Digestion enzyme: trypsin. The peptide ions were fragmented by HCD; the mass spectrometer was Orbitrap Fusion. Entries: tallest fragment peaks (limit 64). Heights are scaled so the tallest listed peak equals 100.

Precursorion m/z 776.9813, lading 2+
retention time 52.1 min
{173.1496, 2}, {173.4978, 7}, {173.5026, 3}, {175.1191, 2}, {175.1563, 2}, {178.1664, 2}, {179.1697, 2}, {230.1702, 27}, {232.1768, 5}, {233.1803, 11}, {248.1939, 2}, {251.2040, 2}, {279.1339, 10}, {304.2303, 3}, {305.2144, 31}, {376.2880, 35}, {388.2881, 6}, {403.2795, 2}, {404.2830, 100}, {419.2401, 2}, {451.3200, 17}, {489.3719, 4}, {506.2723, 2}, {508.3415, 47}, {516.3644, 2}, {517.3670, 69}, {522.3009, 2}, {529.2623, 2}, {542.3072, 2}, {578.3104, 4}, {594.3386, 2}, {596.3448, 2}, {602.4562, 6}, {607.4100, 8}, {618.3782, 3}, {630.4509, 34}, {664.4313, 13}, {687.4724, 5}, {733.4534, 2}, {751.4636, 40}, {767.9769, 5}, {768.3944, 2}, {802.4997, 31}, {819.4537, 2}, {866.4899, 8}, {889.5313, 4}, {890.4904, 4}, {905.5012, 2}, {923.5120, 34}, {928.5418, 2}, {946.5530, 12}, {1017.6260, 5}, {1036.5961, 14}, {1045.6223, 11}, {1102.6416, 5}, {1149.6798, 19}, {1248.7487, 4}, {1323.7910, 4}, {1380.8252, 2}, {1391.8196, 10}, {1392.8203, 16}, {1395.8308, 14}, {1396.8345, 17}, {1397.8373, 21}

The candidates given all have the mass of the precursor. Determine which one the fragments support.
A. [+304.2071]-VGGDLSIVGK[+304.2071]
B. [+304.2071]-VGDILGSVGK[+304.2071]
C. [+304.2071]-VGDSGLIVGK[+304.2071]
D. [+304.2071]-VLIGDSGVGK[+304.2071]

Choose D, [+304.2071]-VLIGDSGVGK[+304.2071].

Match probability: 99%
Interpreted peaks:
| m/z | ion |
|---|---|
| 305.2144 | intact tag |
| 376.2880 | a1 |
| 404.2830 | b1 |
| 451.3200 | y1 |
| 489.3719 | a2 |
| 508.3415 | y2 |
| 517.3670 | b2 |
| 602.4562 | a3 |
| 607.4100 | y3 |
| 630.4509 | b3 |
| 664.4313 | y4 |
| 687.4724 | b4 |
| 733.4534 | y5-18 |
| 751.4636 | y5 |
| 767.9769 | precursor-18(2+) |
| 802.4997 | b5 |
| 866.4899 | y6 |
| 889.5313 | b6 |
| 905.5012 | y7-18 |
| 923.5120 | y7 |
| 928.5418 | b7-18 |
| 946.5530 | b7 |
| 1017.6260 | a8 |
| 1036.5961 | y8 |
| 1045.6223 | b8 |
| 1102.6416 | b9 |
| 1149.6798 | y9 |